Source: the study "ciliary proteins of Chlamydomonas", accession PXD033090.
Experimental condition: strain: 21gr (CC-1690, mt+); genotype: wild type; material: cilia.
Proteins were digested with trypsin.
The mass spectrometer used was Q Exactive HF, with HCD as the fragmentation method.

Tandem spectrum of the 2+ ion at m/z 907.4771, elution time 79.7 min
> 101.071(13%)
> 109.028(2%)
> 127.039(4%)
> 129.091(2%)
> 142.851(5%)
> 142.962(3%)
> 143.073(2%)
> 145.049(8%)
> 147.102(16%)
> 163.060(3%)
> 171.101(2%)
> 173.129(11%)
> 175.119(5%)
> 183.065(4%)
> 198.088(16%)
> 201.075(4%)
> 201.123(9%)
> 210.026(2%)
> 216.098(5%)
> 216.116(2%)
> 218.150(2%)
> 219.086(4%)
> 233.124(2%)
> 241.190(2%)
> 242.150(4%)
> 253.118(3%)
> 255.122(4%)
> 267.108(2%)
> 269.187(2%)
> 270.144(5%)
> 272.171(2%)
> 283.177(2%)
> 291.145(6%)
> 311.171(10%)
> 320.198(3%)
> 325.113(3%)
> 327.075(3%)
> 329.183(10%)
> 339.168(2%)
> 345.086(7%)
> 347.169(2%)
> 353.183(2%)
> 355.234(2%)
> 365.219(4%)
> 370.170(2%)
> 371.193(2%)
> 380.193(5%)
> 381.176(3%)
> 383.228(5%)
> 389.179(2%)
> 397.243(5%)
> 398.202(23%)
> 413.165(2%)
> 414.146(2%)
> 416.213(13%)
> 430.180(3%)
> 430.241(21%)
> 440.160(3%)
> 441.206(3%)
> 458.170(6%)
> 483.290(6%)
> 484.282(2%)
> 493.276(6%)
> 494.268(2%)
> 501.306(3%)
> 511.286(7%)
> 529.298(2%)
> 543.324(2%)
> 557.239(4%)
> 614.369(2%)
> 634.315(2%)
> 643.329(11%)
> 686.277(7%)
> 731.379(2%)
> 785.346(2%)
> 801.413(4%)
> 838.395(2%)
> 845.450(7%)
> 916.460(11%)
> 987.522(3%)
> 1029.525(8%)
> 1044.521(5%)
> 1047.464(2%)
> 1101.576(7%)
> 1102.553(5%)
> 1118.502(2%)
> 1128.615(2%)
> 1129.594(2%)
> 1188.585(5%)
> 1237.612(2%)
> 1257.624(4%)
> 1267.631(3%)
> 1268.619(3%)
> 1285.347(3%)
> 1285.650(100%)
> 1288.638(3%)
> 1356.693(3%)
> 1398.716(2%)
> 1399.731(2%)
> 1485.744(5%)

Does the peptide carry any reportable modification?
None.

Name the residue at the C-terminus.
Arginine [R].

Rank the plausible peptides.
SLQSLPSGGAAGSSALPSAR
Certainty: confident

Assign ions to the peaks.
y15: 1285.65
b4-H2O: 398.20
y4: 430.24
QS-H2O internal: 198.09
b4: 416.21
imm Q: 101.07
y15 2+: 643.33
a2: 173.13
b3: 329.18
b3-H2O: 311.17
b2: 201.12
y9: 845.45
b5-H2O: 511.29
y13: 1101.58
y1: 175.12
y14: 1188.59
QS internal: 216.10
LQ internal: 242.15
a5: 501.31
y11: 987.52
PSGGAA internal: 441.21
y15-H2O: 1267.63
y15-NH3: 1268.62
y6: 614.37
b5: 529.30
PSGGA internal: 370.17
y5: 543.32
y16 M+1: 1399.73
y16: 1398.72
y11 2+: 494.27
y15-H2O 2+: 634.32

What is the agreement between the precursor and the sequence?
With a calculated m/z of 907.4738, the error comes to +3.7 ppm.

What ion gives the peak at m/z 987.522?
m/z 987.522: y11, the last 11 residues (AAGSSALPSAR), charge 1+.

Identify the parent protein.
Uncharacterized protein (CHLRE_03g153700v5, A0A2K3DVV8), residues 532 to 551.